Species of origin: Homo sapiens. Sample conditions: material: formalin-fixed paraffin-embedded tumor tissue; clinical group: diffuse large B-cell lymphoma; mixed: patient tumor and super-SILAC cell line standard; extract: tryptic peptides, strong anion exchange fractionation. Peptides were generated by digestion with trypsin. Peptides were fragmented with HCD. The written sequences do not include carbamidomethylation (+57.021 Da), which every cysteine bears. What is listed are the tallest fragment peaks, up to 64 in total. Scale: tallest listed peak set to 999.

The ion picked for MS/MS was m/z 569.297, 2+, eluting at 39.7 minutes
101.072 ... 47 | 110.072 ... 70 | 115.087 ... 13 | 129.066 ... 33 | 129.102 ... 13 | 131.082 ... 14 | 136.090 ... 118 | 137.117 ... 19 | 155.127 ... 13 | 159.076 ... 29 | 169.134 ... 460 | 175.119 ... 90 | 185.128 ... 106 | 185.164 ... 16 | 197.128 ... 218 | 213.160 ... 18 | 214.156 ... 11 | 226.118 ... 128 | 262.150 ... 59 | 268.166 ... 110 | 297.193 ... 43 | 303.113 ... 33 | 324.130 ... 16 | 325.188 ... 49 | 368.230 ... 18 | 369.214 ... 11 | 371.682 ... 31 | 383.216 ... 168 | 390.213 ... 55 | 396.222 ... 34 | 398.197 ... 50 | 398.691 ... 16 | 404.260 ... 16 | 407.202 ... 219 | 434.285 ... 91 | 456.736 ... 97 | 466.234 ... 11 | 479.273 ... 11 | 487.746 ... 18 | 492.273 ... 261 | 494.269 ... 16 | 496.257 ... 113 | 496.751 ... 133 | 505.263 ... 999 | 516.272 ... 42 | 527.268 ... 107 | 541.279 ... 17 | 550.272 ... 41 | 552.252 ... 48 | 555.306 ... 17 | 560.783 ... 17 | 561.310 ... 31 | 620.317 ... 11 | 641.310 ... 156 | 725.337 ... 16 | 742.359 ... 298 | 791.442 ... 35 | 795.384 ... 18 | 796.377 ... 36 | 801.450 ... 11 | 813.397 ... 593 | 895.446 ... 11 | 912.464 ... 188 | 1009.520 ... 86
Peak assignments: a2 at 101.072, imm(H) at 110.072, b2 at 129.066, PV-CO internal at 169.134, y1 at 175.119, PV internal at 197.128, b3 at 226.118, y2 at 262.150, APV internal at 268.166, a4 at 297.193, b4 at 325.188, a5 at 368.230, PVAT internal at 369.214, y6²⁺ at 371.682, y3 at 390.213, b5 at 396.222, y7-H2O²⁺ at 398.197, y7-NH3²⁺ at 398.691, y7²⁺ at 407.202, y8²⁺ at 456.736, y9-H2O²⁺ at 496.257, y9-NH3²⁺ at 496.751, y9²⁺ at 505.263, y4 at 527.268, p-NH3²⁺ at 560.783, PVATNH internal at 620.317, y5 at 641.310, y6-NH3 at 725.337, y6 at 742.359, y7-H2O at 795.384, y7-NH3 at 796.377, y7 at 813.397, y8-NH3 at 895.446, y8 at 912.464, y9 at 1009.520
Ranking:
1) GAPVATNHQSR, 0.90
Monoisotopic mass: 1136.5687 Da; Intensity explained: 79%; Bonds covered: 9 of 10; Protein's organism: Homo sapiens; Precursor neutral mass: 1136.579 Da; Residues the ladder does not order: G1-A2